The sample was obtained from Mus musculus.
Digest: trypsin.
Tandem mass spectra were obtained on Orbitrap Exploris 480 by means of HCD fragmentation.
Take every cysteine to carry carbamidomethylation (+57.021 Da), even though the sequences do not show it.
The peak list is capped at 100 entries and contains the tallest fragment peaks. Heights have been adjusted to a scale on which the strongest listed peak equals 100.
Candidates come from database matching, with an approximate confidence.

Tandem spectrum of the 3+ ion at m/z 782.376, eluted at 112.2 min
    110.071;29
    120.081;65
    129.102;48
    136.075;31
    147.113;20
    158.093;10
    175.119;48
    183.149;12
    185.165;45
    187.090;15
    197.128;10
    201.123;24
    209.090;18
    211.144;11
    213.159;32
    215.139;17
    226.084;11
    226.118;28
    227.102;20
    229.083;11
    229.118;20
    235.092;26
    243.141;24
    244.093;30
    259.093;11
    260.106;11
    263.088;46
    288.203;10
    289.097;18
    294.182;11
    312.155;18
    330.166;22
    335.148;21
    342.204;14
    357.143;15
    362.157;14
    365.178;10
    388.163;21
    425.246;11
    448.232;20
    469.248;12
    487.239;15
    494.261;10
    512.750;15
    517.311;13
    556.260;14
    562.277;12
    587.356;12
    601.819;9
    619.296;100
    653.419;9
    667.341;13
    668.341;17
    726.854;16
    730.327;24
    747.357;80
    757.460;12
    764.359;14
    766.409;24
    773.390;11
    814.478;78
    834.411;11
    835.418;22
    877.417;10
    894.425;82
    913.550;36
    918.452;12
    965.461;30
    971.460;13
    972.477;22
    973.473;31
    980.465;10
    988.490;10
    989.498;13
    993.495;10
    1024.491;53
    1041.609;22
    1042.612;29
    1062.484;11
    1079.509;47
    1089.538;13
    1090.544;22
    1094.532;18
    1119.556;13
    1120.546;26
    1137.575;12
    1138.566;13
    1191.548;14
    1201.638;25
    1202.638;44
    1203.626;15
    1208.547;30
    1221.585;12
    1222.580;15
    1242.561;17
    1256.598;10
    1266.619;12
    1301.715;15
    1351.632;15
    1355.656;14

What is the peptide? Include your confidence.
NKPEPTVEEIENAFQGNLCR (0.99)

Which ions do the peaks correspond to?
y1 (175.12), y2 (335.15), y3 (448.23), y4 (562.28), y5 (619.30), y6 (747.36), y7 (894.43), y8 (965.46), y9 (1079.51), y10 (1208.55), b6 (667.34), b7 (766.41), b9 (1024.49), b9²⁺ (512.75), b10 (1137.58), b11 (1266.62), y1-NH3 (158.09), y6-NH3 (730.33), y9-NH3 (1062.48), b2-NH3 (226.12), b10-H2O (1119.56), b10-NH3 (1120.55), int. TVE-H2O (312.16), int. TVE (330.17), int. NLC (388.16), int. PTVEE (556.26), immonium F (120.08)

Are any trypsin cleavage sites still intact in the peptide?
Count: 0.

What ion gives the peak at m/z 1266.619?
The peak at m/z 1266.619 is the ion b11, which here means the first 11 residues (NKPEPTVEEIE), charge 1+.